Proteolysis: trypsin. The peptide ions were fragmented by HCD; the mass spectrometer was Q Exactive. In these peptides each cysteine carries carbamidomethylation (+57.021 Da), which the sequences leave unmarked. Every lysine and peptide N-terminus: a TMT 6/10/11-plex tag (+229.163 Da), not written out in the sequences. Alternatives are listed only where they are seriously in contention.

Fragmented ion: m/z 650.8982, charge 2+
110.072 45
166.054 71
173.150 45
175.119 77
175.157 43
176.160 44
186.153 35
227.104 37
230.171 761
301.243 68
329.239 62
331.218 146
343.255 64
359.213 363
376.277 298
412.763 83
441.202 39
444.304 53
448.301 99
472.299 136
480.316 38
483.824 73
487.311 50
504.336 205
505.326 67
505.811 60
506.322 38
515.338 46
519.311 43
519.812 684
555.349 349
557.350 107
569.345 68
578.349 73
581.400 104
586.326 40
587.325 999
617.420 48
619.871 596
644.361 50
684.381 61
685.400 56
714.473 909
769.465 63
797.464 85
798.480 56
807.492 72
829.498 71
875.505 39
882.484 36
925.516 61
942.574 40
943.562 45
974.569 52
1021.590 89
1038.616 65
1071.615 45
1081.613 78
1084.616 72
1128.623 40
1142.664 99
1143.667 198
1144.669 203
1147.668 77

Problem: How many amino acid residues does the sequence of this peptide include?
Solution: Number of residues: 7.

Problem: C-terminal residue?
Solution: Lysine (K).

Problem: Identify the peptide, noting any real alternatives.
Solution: ELDPIQK
Match confidence: very strong, 99%

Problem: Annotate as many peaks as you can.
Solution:
ion	m/z
y1	376.277
y2	504.336
y3	617.420
y4	714.473
y5	829.498
b1	359.213
b2	472.299
b3	587.325
b4	684.381
b5	797.464
b6	925.516
y2-NH3	487.311
a1	331.218
a2	444.304
a5	769.465
cleaved tag	230.171

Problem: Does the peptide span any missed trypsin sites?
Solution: No missed cleavages.

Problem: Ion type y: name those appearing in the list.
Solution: y1, y2, y3, y4 and y5.